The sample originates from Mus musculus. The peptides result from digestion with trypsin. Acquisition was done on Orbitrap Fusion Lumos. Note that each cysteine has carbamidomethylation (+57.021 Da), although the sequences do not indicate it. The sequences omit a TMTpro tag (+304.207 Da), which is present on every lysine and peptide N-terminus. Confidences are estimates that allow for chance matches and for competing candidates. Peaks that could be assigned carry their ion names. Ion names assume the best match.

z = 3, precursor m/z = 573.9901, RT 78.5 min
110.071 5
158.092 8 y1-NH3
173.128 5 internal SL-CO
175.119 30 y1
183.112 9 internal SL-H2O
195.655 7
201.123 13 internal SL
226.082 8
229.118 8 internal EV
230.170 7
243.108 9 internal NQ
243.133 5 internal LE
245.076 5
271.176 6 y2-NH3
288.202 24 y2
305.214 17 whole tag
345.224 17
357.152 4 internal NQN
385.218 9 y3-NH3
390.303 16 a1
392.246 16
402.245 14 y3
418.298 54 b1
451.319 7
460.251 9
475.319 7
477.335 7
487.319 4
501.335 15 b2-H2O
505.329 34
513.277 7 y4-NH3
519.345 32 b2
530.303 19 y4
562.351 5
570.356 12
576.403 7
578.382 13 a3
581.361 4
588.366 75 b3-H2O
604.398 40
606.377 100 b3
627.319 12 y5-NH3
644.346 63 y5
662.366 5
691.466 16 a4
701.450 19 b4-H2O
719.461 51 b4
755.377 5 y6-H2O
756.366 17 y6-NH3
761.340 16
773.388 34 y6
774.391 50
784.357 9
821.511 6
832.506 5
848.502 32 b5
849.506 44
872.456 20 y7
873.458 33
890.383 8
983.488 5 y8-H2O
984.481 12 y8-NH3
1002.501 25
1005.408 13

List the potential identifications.
ITSLEVENQNLR
Confidence in the match: very high, 99%